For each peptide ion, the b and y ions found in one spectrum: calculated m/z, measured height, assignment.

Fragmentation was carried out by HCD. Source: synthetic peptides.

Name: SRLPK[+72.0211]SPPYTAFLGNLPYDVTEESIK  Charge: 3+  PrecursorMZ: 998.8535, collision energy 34
147.113 6 y1; 244.140 3 b2; 260.197 3 y2; 347.229 5 y3; 357.224 6 b3; 419.743 4 b7^2; 468.269 9 b8^2; 476.271 6 y4; 590.790 16 y10^2; 600.325 14 b10^2
605.314 6 y5; 635.843 25 b11^2; 654.393 14 b5; 706.362 20 y6; 709.377 20 b12^2; 741.425 31 b6; 765.919 4 b13^2; 794.430 6 b14^2; 805.430 12 y7; 851.452 5 b15^2
907.994 5 b16^2; 920.457 25 y8; 1083.520 10 y9; 1098.594 11 b9; 1180.573 100 y10; 1199.642 90 b10; 1270.679 32 b11; 1293.657 7 y11; 1407.700 7 y12; 1417.747 17 b12
1464.722 22 y13; 1530.832 4 b13; 1577.806 5 y14; 1587.853 6 b14

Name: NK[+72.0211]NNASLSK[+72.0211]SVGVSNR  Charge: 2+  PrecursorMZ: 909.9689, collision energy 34
175.119 27 y1; 289.162 6 y2; 315.166 81 b2; 376.194 52 y3; 429.209 24 b3; 475.262 10 y4; 532.284 59 y5; 543.252 10 b4; 614.289 16 b5; 631.352 16 y6
718.384 69 y7; 918.500 34 y8; 1005.532 92 y9; 1118.616 55 y10; 1205.648 100 y11; 1276.686 47 y12; 1390.729 50 y13; 1504.771 73 y14

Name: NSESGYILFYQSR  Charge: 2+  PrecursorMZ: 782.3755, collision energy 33
175.119 28 y1; 202.082 32 b2; 262.151 10 y2; 331.125 16 b3; 390.210 17 y3; 553.273 35 y4; 638.242 4 b6; 700.341 59 y5; 813.425 100 y6; 926.509 75 y7
1089.573 34 y8; 1146.594 51 y9; 1233.626 84 y10; 1362.669 27 y11; 1449.701 4 y12

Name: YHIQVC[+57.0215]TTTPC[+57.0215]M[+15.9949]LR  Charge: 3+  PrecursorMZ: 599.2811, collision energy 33
175.119 76 y1; 288.203 10 y2; 301.130 100 b2; 414.214 38 b3; 435.238 16 y3; 542.272 65 b4; 641.341 63 b5

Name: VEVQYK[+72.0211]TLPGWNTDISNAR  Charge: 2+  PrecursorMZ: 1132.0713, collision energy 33
175.119 5 y1; 229.118 13 b2; 246.156 2 y2; 328.187 5 b3; 360.199 2 y3; 447.231 12 y4; 456.245 3 b4; 560.315 17 y5; 615.797 1 y11^2; 619.309 3 b5
675.342 3 y6; 776.390 4 y7; 890.433 5 y8; 920.472 1 b7; 1076.512 3 y9; 1133.533 6 y10; 1230.586 100 y11; 1343.670 12 y12; 1444.718 20 y13; 1644.834 9 y14
1807.897 4 y15